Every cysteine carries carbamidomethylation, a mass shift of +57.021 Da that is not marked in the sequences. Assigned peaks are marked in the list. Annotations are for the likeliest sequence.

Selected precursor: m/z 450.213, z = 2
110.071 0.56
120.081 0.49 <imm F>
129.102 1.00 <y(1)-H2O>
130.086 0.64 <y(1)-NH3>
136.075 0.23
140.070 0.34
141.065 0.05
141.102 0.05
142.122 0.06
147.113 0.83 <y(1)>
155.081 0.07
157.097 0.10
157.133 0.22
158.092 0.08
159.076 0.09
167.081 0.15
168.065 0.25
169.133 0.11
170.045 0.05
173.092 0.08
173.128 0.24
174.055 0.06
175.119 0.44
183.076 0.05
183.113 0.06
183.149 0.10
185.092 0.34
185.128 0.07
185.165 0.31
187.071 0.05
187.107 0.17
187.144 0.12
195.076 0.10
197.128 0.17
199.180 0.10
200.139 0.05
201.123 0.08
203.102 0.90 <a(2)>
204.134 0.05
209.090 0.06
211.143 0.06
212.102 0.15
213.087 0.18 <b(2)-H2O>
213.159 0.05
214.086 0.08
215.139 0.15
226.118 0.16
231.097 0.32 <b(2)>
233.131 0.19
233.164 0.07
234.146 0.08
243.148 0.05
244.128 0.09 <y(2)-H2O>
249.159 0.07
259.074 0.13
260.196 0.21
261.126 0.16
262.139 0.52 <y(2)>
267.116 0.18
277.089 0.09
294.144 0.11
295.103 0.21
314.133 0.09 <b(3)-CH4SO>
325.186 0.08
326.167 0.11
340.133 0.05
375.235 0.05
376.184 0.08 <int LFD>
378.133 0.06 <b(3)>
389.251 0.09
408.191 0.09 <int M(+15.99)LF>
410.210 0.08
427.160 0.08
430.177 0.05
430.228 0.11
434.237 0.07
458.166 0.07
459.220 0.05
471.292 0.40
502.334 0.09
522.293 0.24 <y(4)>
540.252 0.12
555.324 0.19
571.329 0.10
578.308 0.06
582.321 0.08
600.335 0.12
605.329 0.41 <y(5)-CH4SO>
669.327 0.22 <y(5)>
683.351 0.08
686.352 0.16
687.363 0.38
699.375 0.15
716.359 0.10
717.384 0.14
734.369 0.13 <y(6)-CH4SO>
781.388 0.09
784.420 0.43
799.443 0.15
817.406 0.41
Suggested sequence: TEM(+15.99)LFDK
Estimated confidence: probable
Modified residues: oxidation on M3 | Elemental formula: C39H62N8O14S | Calculated monoisotopic mass: 898.4106 Da | Share of listed intensity explained: 35% | Bond coverage: 4 of 6 | From protein: Uncharacterized protein LOC118274608 (LOC118274608, A0A9R0EPW5) | Position in protein: 306-312 | Order not fixed by the main ion series: T1-E2, L4-F5

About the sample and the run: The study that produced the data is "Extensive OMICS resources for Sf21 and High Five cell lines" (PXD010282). Species in the dataset: Spodoptera frugiperda and Trichoplusia ni. The sample: strain: Sf21; material: cells; extract: tryptic peptides, high pH reversed-phase prefractionated; method: MaxQuant Andromeda peak list, HCD FTMS. Cleavage enzyme: trypsin. Fragment m/z values are singly charged equivalents where a charge could be assigned, and as recorded otherwise.